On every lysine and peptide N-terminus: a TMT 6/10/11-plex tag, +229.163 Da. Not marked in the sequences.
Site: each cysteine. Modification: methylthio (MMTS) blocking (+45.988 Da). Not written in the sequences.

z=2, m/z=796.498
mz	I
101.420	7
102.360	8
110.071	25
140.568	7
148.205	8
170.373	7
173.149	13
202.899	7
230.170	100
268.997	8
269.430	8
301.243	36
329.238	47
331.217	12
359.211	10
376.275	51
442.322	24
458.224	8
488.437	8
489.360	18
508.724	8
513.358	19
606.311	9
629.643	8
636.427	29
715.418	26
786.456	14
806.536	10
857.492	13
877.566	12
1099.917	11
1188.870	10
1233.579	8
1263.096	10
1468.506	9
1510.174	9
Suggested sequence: VLASDAAVFLK
Confidence: 0.99
Modifications: only the fixed ones; Molecular formula: C69[13C]8H128N14[15N]2O19; Theoretical neutral mass: 1590.9751 Da; Bond coverage: 9 of 10; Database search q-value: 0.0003; Organism: Oryctolagus cuniculus
Annotated peaks: 376.28 y1; 489.36 y2; 636.43 y3; 806.54 y5; 877.57 y6; 329.24 b1; 442.32 b2; 513.36 b3; 715.42 b5; 786.46 b6; 857.49 b7; 301.24 a1; 230.17 cleaved tag

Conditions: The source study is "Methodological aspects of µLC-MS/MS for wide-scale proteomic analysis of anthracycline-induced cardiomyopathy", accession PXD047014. Sample: Oryctolagus cuniculus. The enzyme used for digestion was trypsin. Run on Q Exactive, fragmented with HCD.